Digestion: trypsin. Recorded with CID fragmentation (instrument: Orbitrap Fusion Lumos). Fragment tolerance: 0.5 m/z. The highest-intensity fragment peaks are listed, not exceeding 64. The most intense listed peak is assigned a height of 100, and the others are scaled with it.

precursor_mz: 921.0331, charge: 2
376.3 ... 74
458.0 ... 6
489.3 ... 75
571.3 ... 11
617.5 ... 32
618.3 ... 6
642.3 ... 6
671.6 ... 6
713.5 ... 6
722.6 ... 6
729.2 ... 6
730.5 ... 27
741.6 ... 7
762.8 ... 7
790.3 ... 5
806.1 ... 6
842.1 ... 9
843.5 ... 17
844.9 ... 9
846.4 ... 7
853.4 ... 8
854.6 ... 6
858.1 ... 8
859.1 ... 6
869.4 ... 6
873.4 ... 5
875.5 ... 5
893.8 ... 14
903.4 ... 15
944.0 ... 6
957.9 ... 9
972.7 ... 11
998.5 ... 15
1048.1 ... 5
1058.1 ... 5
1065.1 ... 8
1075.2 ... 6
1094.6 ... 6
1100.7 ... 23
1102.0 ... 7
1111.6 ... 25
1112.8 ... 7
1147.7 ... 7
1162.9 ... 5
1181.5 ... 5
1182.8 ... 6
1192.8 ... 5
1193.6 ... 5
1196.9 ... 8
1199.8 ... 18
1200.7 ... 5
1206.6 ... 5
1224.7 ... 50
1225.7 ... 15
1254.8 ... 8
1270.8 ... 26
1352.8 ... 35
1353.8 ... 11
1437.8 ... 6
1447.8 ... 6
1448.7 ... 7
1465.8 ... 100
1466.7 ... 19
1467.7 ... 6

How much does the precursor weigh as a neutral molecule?
(m/z − 1.00728) × 2 = 1840.052 Da.

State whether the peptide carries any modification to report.
Reportable modification: yes; a TMT 6/10/11-plex tag on K14.

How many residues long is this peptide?
It has 14 residues.

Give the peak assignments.
y1: 376.3
y2: 489.3
b5: 571.3
y3: 617.5
y3 iso1: 618.3
b6: 642.3
y4: 730.5
y5: 843.5
b8: 869.4
y6: 972.7
b9: 998.5
b10-NH3: 1094.6
y7: 1100.7
b10: 1111.6
b10 iso1: 1112.8
y8-NH3: 1182.8
y8: 1199.8
y8 iso1: 1200.7
b11-H2O: 1206.6
b11: 1224.7
b11 iso1: 1225.7
y9: 1270.8
b12: 1352.8
b12 iso1: 1353.8
a13: 1437.8
b13-H2O: 1447.8
b13-NH3: 1448.7
b13: 1465.8
b13 iso1: 1466.7

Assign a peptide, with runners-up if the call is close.
DQVDIAVQELLQLK[TMT6plex]
How sure: near certain, 99%

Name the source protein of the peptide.
Bifunctional glutamate/proline--tRNA ligase (EPRS1, P07814), residues 926 to 939.